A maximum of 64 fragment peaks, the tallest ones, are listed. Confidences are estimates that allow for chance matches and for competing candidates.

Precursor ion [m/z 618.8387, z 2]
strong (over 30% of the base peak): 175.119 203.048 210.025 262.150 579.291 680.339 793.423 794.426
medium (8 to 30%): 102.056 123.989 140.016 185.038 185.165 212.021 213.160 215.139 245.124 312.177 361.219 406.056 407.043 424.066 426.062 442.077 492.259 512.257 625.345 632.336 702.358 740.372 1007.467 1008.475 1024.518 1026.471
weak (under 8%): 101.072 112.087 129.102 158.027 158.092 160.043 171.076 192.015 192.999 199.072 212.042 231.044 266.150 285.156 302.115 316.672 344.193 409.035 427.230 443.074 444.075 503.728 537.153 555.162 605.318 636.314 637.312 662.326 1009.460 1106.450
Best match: VLGNLDIAEHR (strong, 90%)
Formula: C53H89N17O17; Calculated monoisotopic mass: 1235.6622 Da; Share of listed intensity explained: 17%; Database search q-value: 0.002; Observed mass: 1235.663 Da; Order not shown by the fragments: V1-L2, G3-N4, A8-E9
Annotation: 175.119 [y1], 312.177 [y2], 512.257 [y4], 625.345 [y5], 740.372 [y6], 427.230 [y7^2+], 1024.518 [y9], 213.160 [b2], 158.092 [y1-NH3], 185.165 [a2], 102.056 [immonium E], 112.087 [immonium R-NH3]

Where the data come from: The protein sample was treated with trypsin for digestion. The measurements used Q Exactive HF as the mass spectrometer and HCD for fragmentation.